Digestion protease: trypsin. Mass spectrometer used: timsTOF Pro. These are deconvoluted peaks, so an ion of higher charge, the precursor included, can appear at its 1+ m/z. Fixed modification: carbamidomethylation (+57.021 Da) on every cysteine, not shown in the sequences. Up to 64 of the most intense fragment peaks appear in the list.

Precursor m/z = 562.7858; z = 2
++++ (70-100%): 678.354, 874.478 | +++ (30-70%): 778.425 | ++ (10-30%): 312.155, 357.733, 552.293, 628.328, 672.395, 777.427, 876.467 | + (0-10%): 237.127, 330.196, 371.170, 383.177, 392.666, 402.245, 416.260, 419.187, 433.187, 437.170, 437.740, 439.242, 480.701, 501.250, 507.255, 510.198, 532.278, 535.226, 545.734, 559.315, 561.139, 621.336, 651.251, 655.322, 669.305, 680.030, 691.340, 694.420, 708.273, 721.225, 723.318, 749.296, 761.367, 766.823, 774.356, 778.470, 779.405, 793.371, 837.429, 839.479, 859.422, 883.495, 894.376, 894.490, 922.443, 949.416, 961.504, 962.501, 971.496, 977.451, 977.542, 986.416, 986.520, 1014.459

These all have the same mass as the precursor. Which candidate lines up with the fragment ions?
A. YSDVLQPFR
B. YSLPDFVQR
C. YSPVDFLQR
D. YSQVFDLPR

C, that is, YSPVDFLQR. Matched b and y ions stand at 3 for A, 4 for B, 6 for C and 3 for D.

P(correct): 0.99
Peak labels:
mz,ion
312.16,int(PVD)
416.26,y3
437.74,y7++
678.35,y5
777.43,y6
874.48,y7
961.50,y8
962.50,y8 M+1